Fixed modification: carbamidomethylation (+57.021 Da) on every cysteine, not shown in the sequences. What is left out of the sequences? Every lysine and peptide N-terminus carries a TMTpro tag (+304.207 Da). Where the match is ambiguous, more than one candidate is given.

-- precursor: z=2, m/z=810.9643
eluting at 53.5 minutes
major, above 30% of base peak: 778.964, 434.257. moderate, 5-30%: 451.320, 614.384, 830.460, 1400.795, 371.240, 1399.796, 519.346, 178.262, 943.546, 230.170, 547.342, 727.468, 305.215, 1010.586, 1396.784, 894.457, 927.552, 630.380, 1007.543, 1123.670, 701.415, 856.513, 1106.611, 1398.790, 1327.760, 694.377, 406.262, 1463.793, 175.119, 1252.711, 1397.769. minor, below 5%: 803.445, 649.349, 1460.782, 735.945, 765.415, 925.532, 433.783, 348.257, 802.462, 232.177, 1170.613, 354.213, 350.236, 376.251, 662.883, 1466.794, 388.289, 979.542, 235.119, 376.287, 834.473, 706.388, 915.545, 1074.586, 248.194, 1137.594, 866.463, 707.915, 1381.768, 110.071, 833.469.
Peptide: EIM(+15.99)AEIYK
Reliability: 0.99
Mods: oxidation on M3
Molecular formula: C61[13C]14H123N11[15N]4O21S
Theoretical neutral mass: 1619.9090 Da
Precursor mass error: +3.1 ppm
Share of listed intensity explained: 64%
Protein match: Cathepsin B (Ctsb, P10605)
Protein positions: 238-245
Taxon: Mus musculus
Stretches of unproven order: none
Matched peaks: {"cleaved tag": 305.215, "a1": 406.262, "b1": 434.257, "y1": 451.320, "a2": 519.346, "b2": 547.342, "y2": 614.384, "b3-CH4SO": 630.380, "b3": 694.377, "b4-CH4SO": 701.415, "y3": 727.468, "b4": 765.415, "parent-CH4SO²⁺": 778.964, "b5-CH4SO": 830.460, "y4": 856.513, "a5": 866.463, "b5": 894.457, "y5": 927.552, "b6-CH4SO": 943.546, "a6": 979.542, "b6": 1007.543, "y6-CH4SO": 1010.586, "y6": 1074.586, "b7-CH4SO": 1106.611, "y7-CH4SO": 1123.670, "b7": 1170.613}

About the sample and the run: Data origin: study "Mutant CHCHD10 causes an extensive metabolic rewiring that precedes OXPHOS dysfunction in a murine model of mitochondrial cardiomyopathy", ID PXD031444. organism=Mus musculus. Conditions of this sample: material: heart. Digestion: trypsin. Spectra were recorded on Orbitrap Fusion Lumos using HCD fragmentation.